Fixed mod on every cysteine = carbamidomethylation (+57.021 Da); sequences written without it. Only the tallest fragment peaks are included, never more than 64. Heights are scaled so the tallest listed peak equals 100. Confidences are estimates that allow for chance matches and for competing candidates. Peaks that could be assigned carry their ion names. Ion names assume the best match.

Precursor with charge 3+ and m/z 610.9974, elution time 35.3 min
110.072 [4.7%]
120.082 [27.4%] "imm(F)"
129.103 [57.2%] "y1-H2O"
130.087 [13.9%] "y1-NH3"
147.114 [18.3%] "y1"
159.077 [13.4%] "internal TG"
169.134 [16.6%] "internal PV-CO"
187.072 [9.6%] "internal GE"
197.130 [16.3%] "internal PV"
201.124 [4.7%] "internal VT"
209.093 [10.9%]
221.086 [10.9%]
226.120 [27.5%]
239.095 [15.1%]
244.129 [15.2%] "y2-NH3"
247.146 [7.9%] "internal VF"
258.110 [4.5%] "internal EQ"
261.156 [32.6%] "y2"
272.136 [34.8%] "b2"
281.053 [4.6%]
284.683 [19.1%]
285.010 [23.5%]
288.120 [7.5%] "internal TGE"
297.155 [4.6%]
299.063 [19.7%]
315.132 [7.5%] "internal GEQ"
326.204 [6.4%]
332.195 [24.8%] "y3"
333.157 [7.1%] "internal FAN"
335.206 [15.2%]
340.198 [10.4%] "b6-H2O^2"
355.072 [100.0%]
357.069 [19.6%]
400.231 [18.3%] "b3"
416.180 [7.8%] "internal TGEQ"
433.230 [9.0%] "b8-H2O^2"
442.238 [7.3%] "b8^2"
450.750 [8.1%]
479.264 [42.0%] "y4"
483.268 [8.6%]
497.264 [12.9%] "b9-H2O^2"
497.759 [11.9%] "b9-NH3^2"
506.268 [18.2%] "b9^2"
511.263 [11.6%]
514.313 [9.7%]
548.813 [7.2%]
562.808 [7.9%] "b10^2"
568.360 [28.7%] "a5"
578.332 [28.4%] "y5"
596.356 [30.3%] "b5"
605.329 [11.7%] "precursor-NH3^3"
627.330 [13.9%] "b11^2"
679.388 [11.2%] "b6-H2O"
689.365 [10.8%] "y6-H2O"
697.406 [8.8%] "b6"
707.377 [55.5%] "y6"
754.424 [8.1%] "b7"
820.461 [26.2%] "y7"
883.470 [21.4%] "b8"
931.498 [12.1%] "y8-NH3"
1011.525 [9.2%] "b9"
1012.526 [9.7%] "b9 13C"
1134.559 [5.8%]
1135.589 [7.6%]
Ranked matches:
* RDKPVTGEQIEVFANK [99%]
Modified residues: none
Chemical formula: C80H131N23O26
Monoisotopic mass: 1829.9636 Da
Mass error: +3.7 ppm
Backbone bonds with an ion: 13 of 15
Species: Homo sapiens
Measured neutral mass: 1829.970 Da
Order not fixed by the main ion series: R1-D2, P4-V5

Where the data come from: The sample was obtained from Homo sapiens. The proteins underwent trypsin digestion. Peptide fragmentation: HCD.